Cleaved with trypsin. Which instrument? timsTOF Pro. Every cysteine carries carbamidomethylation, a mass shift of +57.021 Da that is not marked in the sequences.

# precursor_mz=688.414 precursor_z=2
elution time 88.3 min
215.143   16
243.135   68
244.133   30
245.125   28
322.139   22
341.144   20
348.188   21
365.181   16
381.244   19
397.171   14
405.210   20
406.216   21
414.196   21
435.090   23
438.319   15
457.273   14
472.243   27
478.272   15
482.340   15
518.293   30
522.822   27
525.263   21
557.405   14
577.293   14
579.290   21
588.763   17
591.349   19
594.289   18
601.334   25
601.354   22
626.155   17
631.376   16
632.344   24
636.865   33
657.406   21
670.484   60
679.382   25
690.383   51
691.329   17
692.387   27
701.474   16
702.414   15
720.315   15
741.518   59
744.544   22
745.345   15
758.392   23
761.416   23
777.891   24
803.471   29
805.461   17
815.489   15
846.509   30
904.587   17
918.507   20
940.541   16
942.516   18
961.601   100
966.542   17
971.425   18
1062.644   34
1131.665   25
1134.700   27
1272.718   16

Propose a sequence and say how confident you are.
  LEATGYALLALIK [99%]

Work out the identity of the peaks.
y5 = 557.405; y6 +L = 670.484; y7 +A = 741.518; y8 +Y = 904.587; y9 +G = 961.601; y10 +T = 1062.644; b2 +LE = 243.135; b5 +ATG = 472.243; y10-H2O^2 = 522.822; a2 = 215.143; internal TGY = 322.139; internal GYAL = 405.210

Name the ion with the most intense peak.
Identity of m/z 961.601: y9 - the last 9 residues (GYALLALIK), charge 1+.

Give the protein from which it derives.
LOW QUALITY PROTEIN: complement C3-like (LOC113040521, A0A6P6J9S6, Carassius auratus), residues 1357 to 1369 (not unique: other genes encoding it, 6).

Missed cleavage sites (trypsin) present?
It has none.

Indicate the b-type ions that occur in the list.
b2 and b5.